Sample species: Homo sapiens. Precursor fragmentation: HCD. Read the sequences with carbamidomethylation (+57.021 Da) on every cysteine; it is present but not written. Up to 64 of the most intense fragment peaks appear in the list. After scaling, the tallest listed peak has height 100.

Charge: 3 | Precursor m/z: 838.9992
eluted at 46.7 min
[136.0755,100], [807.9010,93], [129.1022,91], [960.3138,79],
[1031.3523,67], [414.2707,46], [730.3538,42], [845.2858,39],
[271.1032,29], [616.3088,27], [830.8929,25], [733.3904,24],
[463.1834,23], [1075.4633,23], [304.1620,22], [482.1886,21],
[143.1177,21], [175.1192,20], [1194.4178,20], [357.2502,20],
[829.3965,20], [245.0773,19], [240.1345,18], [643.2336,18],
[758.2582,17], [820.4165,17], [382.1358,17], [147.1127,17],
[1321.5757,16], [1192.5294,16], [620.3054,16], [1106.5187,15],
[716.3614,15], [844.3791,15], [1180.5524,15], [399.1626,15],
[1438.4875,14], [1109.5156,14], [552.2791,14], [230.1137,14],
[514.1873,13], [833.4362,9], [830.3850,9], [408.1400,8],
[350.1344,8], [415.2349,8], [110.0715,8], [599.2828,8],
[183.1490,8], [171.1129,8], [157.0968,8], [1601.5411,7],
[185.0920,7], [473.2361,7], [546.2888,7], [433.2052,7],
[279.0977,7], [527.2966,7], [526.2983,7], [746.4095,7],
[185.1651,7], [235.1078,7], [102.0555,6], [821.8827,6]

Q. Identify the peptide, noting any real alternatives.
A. GLKEGMNPSYDEYADSDEDQHD
Match confidence: 99%
Also possible: -

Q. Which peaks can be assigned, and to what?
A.
mz,ion
136.0755,imm(Y)
960.3138,y(8)
1031.3523,y(9)
730.3538,b(7)
845.2858,y(7)
271.1032,y(2)
616.3088,b(6)
463.1834,internal PSYD
143.1177,a(2)
1194.4178,y(10)
245.0773,internal DE
643.2336,y(5)
758.2582,y(6)
382.1358,y(3)-NH3
1321.5757,b(12)
1192.5294,b(11)
399.1626,y(3)
1438.4875,y(12)
514.1873,y(4)
408.1400,internal YDE
350.1344,internal YAD
110.0715,imm(H)
599.2828,b(6)-NH3
171.1129,b(2)
157.0968,internal PS-CO
1601.5411,y(13)
185.0920,internal PS
279.0977,internal YD
235.1078,internal YA
102.0555,imm(E)